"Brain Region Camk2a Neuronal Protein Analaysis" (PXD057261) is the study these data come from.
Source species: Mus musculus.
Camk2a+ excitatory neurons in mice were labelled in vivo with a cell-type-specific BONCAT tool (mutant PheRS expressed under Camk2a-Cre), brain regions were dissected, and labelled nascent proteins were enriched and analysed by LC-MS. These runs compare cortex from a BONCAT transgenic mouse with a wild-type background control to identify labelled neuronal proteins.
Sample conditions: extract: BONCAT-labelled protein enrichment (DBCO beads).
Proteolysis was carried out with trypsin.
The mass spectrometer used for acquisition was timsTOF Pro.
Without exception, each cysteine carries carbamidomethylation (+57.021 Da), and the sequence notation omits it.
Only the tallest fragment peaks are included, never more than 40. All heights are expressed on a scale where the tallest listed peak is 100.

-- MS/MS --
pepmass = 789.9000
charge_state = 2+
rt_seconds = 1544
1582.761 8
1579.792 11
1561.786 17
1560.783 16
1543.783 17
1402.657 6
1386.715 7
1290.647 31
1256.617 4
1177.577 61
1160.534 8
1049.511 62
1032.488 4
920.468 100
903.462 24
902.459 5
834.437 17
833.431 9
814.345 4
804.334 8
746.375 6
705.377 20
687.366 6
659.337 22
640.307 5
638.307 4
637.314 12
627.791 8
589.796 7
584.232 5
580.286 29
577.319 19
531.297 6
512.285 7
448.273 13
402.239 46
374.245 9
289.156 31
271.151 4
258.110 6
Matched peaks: int. QE at 258.110 | b2+ at 289.156 | a3+ at 374.245 | b3+ at 402.239 | y4+ at 448.273 | b4-H2O+ at 512.285 | y5+ at 577.319 | y10-H2O++ at 580.286 | y11-NH3++ at 637.314 | b5+ at 659.337 | y6-H2O+ at 687.366 | y6+ at 705.377 | b6+ at 746.375 | y7+ at 833.431 | y8-H2O+ at 902.459 | y8+ at 920.468 | y9-NH3+ at 1032.488 | y9+ at 1049.511 | y10-NH3+ at 1160.534 | y10+ at 1177.577 | y11+ at 1290.647 | y12-NH3+ at 1386.715
Peptide call: [Formyl]-FLLQESQQETTVK [fairly confident]
Mods: formylation on the N-terminus | Calculated monoisotopic mass: 1577.7937 Da | Error: -5.2 ppm | Matched intensity: 75% | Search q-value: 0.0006 | Protein: DmX-like protein 2 (Dmxl2, Q8BPN8) | Organism: Mus musculus | Measured neutral mass: 1577.785 Da | Order taken from the database: F1-L2, T10-K13